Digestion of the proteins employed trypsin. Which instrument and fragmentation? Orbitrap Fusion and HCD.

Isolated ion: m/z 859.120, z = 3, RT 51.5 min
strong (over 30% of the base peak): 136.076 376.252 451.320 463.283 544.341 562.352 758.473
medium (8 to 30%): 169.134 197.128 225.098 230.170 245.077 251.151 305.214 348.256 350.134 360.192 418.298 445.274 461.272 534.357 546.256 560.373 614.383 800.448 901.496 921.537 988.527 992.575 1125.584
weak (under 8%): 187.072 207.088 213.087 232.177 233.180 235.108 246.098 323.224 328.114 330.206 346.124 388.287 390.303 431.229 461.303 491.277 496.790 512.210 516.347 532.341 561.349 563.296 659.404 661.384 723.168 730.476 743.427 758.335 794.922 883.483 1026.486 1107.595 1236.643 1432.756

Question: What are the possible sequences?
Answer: [TMTpro]-ASVPVYADETLHSTGEYK[TMTpro] (prob. 0.99)

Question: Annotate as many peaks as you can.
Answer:
136.08: Y immonium
169.13: internal-VP-28
187.07: internal-AD
197.13: internal-VP
207.09: internal-HS-18
225.10: internal-HS
235.11: internal-YA
245.08: internal-DE
251.15: internal-LH
305.21: tag ion
328.11: internal-DET-18
346.12: internal-DET
348.26: a1
350.13: internal-YAD
360.19: internal-PVY
376.25: b1
431.23: internal-PVYA
445.27: b2-18
451.32: y1
463.28: b2
534.36: a3
544.34: b3-18
546.26: internal-PVYAD
562.35: b3
563.30: y7^2
614.38: y2
659.40: b4
730.48: a5
743.43: y3
758.47: b5
800.45: y4
883.48: y5-18
901.50: y5
921.54: b6
988.53: y6
992.58: b7
1107.60: b8
1125.58: y7
1236.64: b9
1432.76: b11-18

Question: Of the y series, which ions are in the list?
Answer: y1, y2, y3, y4, y5, y6 and y7.

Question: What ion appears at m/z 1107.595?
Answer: m/z 1107.595, ion b8, the first 8 residues (ASVPVYAD), charge 1+.

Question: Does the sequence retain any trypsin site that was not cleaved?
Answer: Count: 0.

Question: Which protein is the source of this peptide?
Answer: Adherens junction-associated protein 1 (Ajap1, Q4W8E7), residues 364 to 381 (other genes whose proteins hold it: 1).